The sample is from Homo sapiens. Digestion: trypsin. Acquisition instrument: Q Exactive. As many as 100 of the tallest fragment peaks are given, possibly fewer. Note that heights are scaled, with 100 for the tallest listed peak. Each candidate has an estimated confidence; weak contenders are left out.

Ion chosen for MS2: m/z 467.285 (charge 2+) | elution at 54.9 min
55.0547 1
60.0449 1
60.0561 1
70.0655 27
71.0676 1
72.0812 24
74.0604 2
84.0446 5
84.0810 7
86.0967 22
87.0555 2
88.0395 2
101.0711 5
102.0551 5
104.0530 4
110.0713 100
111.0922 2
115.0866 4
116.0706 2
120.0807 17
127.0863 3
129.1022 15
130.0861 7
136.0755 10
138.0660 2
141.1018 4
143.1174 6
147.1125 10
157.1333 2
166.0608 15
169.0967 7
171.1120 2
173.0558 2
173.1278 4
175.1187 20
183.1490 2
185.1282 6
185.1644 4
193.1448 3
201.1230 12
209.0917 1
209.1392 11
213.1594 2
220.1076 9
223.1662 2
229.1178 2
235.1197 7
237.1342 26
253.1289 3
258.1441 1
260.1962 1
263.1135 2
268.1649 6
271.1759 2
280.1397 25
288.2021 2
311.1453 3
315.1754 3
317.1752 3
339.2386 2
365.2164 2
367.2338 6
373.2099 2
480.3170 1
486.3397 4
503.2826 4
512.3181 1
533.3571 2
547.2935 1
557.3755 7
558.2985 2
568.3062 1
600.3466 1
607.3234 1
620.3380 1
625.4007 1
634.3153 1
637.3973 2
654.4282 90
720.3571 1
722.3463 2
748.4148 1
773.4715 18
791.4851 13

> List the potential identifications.
[+43.0058]-VHPAVVIR [fairly high, 85%]; or anything else [very low, 15%]

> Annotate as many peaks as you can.
| m/z | ion |
|---|---|
| 110.0713 | immonium H |
| 654.4282 | y_6 |
| 70.0655 | immonium P |
| 280.1397 | b_2 |
| 72.0812 | immonium V |
| 86.0967 | immonium L/I |
| 175.1187 | y_1 |
| 791.4851 | y_7 |
| 235.1197 | int. HP |
| 557.3755 | y_5 |
| 169.0967 | int. PA |
| 268.1649 | int. PAV |
| 143.1174 | int. AV-CO |
| 367.2338 | int. PAVV |
| 486.3397 | y_4 |
| 115.0866 | a_1 |
| 141.1018 | int. PA-CO |
| 185.1644 | int. VI-CO |
| 637.3973 | y_6-NH3 |
| 271.1759 | y_2-NH3 |
| 213.1594 | int. VI |
| 288.2021 | y_2 |
| 171.1120 | int. AV |
| 547.2935 | b_5 |
| 71.0676 | immonium P M+1 |
| 480.3170 | int. PAVVI |